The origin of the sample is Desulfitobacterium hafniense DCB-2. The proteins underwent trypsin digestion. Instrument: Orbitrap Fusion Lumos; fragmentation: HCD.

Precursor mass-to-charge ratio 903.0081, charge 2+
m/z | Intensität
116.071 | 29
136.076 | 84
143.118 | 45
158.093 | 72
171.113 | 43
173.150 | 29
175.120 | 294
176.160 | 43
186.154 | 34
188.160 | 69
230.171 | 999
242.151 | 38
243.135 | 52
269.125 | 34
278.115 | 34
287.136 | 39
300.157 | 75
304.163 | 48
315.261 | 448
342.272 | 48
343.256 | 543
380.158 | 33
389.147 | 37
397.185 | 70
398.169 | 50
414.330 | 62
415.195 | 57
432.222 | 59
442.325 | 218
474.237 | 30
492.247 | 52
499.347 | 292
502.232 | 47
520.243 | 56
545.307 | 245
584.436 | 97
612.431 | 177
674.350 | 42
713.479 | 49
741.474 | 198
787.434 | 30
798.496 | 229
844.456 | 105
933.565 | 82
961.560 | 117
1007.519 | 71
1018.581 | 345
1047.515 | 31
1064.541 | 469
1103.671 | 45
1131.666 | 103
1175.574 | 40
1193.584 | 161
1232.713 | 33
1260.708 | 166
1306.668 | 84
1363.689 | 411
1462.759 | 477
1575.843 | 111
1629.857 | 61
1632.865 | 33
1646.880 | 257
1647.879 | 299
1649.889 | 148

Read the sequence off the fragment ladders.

Neutral precursor mass: 1804.002 Da, from m/z 903.0081 at charge 2+.

y ladder, read from the C-terminal end, beginning with water plus a proton (19.018):
y1 175.120: +156.102 = R
y2 304.163: +129.043 = E
y3 432.222: +128.059 = Q
y4 545.307: +113.085 = L/I
y5 674.350: +129.043 = E
y6 787.434: +113.084 = L/I
y7 844.456: +57.022 = G
y8 1007.519: +163.063 = Y
y9 1064.541: +57.022 = G
y10 1193.584: +129.043 = E
y11 1306.668: +113.084 = L/I
y12 1363.689: +57.021 = G
y13 1462.759: +99.070 = V
How far from the last y ion to MH+? 342.25 = L/I with the terminal +229.16

b ladder as read from the N-terminus, with a proton (1.007) as the base:
b1 343.256: +342.249 = L/I with the terminal +229.16
b2 442.325: +99.069 = V
b3 499.347: +57.022 = G
b4 612.431: +113.084 = L/I
b5 741.474: +129.043 = E
b6 798.496: +57.022 = G
b7 961.560: +163.064 = Y
b8 1018.581: +57.021 = G
b9 1131.666: +113.085 = L/I
b10 1260.708: +129.042 = E

We match the spectrum to [+229.1629]-IVGLEGYGLEIQER, calculated mass 1803.993 Da. The steps do not tell L from I, so the letters chosen there are not shown by the ladders.

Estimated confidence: 99%
Explained peaks:
| m/z | ion |
|---|---|
| 136.076 | immonium Y |
| 143.118 | internal GL-CO |
| 158.093 | y1-NH3 |
| 171.113 | internal GL |
| 175.120 | y1 |
| 230.171 | tag ion |
| 242.151 | internal IQ |
| 243.135 | internal LE |
| 278.115 | internal GYG |
| 287.136 | y2-NH3 |
| 300.157 | internal GLE |
| 304.163 | y2 |
| 315.261 | a1 |
| 343.256 | b1 |
| 414.330 | a2 |
| 415.195 | y3-NH3 |
| 432.222 | y3 |
| 442.325 | b2 |
| 499.347 | b3 |
| 545.307 | y4 |
| 584.436 | a4 |
| 612.431 | b4 |
| 674.350 | y5 |
| 713.479 | a5 |
| 741.474 | b5 |
| 787.434 | y6 |
| 798.496 | b6 |
| 844.456 | y7 |
| 933.565 | a7 |
| 961.560 | b7 |
| 1007.519 | y8 |
| 1018.581 | b8 |
| 1047.515 | y9-NH3 |
| 1064.541 | y9 |
| 1103.671 | a9 |
| 1131.666 | b9 |
| 1175.574 | y10-H2O |
| 1193.584 | y10 |
| 1232.713 | a10 |
| 1260.708 | b10 |
| 1306.668 | y11 |
| 1363.689 | y12 |
| 1462.759 | y13 |